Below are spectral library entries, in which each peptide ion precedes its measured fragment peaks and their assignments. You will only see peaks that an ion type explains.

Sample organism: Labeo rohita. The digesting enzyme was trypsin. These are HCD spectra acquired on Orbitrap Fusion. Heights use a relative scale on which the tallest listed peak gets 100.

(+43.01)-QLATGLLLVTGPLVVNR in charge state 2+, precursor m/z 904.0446
172.07|24% "b1"; 285.15|40% "b2"; 356.19|22% "b3"; 388.22|14% "y3"; 457.24|16% "b4"
496.25|68% "b5-H2O"; 514.26|41% "b5"; 627.34|68% "b6"; 697.42|17% "y6"; 740.42|41% "b7"
754.45|100% "y7"; 855.50|83% "y8"; 954.56|49% "y9"; 1067.64|39% "y10"; 1180.73|32% "y11"
Estimated probability: 90%

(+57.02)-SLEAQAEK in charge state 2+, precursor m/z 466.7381
101.07|8% "Q immonium"; 102.05|14% "E immonium"; 117.06|35% "a1"; 129.10|46% "y1-H2O"; 130.08|19% "y1-NH3"
147.11|23% "y1"; 230.15|100% "a2"; 258.14|28% "b2"; 276.15|10% "y2"; 311.13|12% "internal EAQ-H2O"
329.14|14% "internal EAQ"; 347.19|27% "y3"; 458.22|8% "b4"; 546.28|41% "y5"; 657.31|18% "b6"
675.33|87% "y6"; 788.41|16% "y7"
Estimated probability: 85%

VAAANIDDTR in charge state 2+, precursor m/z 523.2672
143.12|60% "a2"; 158.09|10% "y1-NH3"; 171.11|73% "b2"; 175.12|36% "y1"; 242.15|44% "b3"
257.12|21% "internal AAN"; 276.17|77% "y2"; 391.19|16% "y3"; 506.22|47% "y4"; 619.30|32% "y5"
716.32|10% "y6-NH3"; 733.34|57% "y6"; 804.38|68% "y7"; 875.41|100% "y8"; 946.45|47% "y9"
Estimated probability: 99%